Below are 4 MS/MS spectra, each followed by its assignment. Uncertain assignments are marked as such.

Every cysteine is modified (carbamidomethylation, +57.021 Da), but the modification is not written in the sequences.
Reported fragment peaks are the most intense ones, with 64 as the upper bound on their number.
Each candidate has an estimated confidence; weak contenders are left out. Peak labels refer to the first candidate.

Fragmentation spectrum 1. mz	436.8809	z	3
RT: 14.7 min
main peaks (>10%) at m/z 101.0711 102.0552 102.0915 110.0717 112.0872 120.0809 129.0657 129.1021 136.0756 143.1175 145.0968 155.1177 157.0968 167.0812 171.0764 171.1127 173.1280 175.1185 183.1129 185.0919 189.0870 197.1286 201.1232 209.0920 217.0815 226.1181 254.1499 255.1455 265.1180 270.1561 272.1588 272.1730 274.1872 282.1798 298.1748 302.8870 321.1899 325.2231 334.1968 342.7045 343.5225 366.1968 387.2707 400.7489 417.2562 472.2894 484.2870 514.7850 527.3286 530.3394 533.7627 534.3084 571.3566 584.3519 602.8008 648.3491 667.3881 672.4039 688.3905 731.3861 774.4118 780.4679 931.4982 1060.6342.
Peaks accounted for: 175.1185 = y1 | 274.1872 = y2 | 387.2707 = y3 | 534.3084 = y4 | 648.3491 = y6 | 217.0815 = b2 | 527.3286 = y5-CH4SO | 584.3519 = y6-CH4SO | 731.3861 = y7-CH4SO | 931.4982 = y9-CH4SO | 189.0870 = a2 | 112.0872 = immonium R-NH3
Top hit: TDPSIM[Oxidation]GGM[Oxidation]IVR
Certainty: very strong
Order not fixed by the main ion series: T1-D2, P3-M6

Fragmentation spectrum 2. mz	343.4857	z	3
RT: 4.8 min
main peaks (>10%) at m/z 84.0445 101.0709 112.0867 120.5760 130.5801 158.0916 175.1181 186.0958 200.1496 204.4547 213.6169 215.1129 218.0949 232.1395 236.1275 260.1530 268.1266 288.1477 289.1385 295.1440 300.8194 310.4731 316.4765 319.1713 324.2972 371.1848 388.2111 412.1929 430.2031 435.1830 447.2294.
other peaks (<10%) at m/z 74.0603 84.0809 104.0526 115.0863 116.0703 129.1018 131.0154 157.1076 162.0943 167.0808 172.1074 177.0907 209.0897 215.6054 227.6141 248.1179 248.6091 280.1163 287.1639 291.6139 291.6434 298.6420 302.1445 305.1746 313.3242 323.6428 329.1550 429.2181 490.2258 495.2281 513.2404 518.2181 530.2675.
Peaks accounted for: 175.1181 = y1 | 232.1395 = y2 | 319.1713 = y3 | 447.2294 = y4 | 288.1477 = b2 | 435.1830 = b3 | 218.0949 = b3++ | 291.6139 = b4++ | 157.1076 = y1-H2O | 158.0916 = y1-NH3 | 215.1129 = y2-NH3 | 302.1445 = y3-NH3 | 429.2181 = y4-H2O | 430.2031 = y4-NH3 | 215.6054 = y4-NH3++ | 530.2675 = y5-CH4SO | 371.1848 = b3-CH4SO | 209.0897 = b3-H2O++ | 518.2181 = b4-CH4SO | 260.1530 = a2 | 84.0445 = immonium Q-NH3 | 101.0709 = immonium Q | 104.0526 = immonium M | 112.0867 = immonium R-NH3
Top hit: RMM[Oxidation]M[Oxidation]QSGR
Certainty: strong
Also possible: RM[Oxidation]MM[Oxidation]QSGR (very weak)
Order not fixed by the main ion series: R1-M2

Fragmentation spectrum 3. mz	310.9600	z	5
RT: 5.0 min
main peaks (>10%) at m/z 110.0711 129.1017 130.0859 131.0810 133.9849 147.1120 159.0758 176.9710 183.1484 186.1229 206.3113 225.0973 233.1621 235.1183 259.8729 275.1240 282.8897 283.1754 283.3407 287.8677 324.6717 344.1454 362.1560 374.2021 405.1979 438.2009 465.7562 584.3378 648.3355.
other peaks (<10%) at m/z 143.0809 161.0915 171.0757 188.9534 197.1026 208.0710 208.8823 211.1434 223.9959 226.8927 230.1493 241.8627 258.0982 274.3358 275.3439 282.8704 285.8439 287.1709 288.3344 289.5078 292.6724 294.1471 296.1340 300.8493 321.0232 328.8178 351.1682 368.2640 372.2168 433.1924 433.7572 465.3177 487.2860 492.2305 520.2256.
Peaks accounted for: 147.1120 = y1 | 294.1471 = y2 | 351.1682 = y3 | 438.2009 = y4 | 648.3355 = y6 | 324.6717 = y6++ | 465.7562 = y9++ | 129.1017 = y1-H2O | 130.0859 = y1-NH3 | 230.1493 = y2-CH4SO | 287.1709 = y3-CH4SO | 374.2021 = y4-CH4SO | 487.2860 = y5-CH4SO | 584.3378 = y6-CH4SO | 292.6724 = y6-CH4SO++ | 433.7572 = y9-CH4SO++ | 171.0757 = b2-H2O | 161.0915 = a2 | 283.1754 = int. PGK | 296.1340 = int. ASH | 344.1454 = int. SHH-H2O | 362.1560 = int. SHH | 433.1924 = int. ASHH | 110.0711 = immonium H
Top hit: TSASHHPGKPLSGM[Oxidation]K
Certainty: strong
Order not fixed by the main ion series: T1-H6, P7-K9, P10-L11

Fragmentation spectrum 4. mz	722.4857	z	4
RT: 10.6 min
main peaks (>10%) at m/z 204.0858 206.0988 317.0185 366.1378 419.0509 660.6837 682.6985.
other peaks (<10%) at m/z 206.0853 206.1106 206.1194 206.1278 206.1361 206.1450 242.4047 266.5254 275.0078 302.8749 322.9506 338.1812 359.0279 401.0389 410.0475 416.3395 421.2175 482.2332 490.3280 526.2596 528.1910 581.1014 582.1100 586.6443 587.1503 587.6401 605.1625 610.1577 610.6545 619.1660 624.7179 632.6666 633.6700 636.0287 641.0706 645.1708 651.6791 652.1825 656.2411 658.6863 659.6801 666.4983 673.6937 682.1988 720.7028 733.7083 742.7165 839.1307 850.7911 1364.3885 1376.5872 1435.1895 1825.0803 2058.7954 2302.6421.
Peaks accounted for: none made
Top hit: no peptide assigned

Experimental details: The analysed material came from Mus musculus. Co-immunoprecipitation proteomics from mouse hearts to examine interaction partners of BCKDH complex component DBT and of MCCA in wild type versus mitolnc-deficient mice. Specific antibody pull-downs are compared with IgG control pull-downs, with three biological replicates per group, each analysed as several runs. Protein cleavage by trypsin. Instrument: Q Exactive, HCD.